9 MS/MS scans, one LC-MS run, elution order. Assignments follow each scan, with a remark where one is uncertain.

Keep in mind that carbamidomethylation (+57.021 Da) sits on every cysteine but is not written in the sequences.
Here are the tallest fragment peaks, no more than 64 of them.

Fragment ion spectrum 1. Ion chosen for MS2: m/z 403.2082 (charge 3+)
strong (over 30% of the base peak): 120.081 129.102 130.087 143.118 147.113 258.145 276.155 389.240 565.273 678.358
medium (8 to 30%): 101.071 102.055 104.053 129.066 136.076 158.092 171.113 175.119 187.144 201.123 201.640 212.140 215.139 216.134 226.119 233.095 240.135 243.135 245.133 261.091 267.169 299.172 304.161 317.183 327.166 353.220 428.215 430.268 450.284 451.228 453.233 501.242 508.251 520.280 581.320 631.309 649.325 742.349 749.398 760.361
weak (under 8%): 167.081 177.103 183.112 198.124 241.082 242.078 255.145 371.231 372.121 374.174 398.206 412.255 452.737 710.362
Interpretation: unassigned
Observed mass: 1206.603 Da
Part of the spectrum fits: SKTLQEMLEK, 3+, precursor 402.89. Ions: y(1) (147.113); b(2) (216.134); y(2) (276.155); b(3) (317.183); y(3) (389.240); b(4) (430.268); y(4) (520.280); y(5) (649.325)

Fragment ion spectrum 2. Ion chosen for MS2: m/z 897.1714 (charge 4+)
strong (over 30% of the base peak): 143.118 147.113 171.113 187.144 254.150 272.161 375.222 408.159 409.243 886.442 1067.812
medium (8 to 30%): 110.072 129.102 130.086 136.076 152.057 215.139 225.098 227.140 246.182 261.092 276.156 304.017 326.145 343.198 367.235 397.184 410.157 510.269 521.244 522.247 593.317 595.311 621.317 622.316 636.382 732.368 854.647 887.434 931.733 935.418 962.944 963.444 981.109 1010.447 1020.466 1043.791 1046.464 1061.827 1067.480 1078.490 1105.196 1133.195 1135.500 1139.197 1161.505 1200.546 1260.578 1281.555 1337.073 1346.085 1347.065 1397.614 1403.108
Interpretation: none found
Observed mass: 3584.656 Da

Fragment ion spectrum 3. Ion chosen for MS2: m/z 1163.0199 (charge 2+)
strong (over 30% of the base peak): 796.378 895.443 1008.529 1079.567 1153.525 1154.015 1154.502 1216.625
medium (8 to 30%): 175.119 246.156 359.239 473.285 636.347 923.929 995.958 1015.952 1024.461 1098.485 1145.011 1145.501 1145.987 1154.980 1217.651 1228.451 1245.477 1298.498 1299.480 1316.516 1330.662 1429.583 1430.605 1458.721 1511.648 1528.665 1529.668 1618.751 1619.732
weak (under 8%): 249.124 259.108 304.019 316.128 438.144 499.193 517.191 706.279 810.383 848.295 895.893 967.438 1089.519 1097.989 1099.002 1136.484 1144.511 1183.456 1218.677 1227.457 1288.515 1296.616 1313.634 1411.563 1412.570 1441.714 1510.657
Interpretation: none found
Observed mass: 2324.025 Da

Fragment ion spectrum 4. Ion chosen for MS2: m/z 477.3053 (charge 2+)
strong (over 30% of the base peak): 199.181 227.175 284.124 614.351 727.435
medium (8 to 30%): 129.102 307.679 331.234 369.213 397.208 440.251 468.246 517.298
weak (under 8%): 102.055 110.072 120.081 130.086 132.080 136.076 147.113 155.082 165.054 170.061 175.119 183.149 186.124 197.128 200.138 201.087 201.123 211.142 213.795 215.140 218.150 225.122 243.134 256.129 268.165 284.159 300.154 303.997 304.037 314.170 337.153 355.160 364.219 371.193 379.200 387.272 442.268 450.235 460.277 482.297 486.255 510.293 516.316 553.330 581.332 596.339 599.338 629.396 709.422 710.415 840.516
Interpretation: none found
Observed mass: 952.596 Da

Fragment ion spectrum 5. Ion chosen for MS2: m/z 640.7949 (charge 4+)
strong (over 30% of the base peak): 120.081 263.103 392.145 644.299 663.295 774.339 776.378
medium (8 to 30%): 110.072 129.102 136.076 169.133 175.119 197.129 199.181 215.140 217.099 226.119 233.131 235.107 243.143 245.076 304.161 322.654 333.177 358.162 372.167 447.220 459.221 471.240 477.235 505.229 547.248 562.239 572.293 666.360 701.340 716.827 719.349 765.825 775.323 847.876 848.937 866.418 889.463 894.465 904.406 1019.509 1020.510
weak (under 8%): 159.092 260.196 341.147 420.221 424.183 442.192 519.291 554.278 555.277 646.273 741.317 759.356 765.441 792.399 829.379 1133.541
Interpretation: unknown
Observed mass: 2559.150 Da

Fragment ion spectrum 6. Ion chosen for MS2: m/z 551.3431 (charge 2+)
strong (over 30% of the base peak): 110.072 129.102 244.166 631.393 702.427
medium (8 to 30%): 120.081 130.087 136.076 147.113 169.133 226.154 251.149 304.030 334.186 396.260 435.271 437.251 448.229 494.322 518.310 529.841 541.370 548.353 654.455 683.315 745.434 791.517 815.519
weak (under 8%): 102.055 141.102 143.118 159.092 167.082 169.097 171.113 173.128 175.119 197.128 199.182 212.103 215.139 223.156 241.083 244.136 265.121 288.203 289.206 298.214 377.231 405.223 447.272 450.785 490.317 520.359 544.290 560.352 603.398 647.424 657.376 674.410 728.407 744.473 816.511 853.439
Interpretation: none found
Observed mass: 1100.672 Da

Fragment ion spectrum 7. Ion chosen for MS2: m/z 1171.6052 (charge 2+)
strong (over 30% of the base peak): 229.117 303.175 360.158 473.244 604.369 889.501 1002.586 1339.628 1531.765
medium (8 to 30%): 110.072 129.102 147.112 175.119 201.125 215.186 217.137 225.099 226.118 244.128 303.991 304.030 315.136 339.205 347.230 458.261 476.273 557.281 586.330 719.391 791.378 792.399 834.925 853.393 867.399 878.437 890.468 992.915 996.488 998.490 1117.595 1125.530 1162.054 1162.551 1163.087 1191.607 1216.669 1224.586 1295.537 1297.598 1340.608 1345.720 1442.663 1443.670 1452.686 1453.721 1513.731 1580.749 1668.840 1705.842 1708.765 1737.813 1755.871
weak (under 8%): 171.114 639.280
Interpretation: unknown
Observed mass: 2341.196 Da

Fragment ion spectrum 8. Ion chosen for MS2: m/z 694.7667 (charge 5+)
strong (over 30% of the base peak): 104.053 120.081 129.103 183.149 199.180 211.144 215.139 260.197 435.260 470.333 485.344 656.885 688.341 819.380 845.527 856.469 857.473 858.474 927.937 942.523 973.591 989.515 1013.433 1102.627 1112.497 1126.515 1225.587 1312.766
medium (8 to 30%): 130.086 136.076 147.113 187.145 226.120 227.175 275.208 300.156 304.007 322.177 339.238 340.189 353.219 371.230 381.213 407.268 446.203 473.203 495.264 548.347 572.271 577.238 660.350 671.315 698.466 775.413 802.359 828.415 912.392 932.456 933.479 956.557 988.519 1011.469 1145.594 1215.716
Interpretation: unidentified
Observed mass: 3468.797 Da

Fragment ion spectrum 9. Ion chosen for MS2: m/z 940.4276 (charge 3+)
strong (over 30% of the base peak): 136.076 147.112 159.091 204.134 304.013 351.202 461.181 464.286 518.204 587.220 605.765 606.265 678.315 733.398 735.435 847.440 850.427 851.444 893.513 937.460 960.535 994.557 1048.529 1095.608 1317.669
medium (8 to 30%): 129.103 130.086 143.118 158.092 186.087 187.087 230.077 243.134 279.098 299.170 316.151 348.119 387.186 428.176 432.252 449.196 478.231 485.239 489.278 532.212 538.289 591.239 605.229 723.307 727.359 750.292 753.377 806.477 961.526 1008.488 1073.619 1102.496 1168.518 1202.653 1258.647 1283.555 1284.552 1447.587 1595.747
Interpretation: no confident match
Observed mass: 2818.261 Da

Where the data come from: Species of origin: Helicobacter cinaedi CCUG 18818 = ATCC BAA-847. The protease used was trypsin. Measured on Q Exactive HF.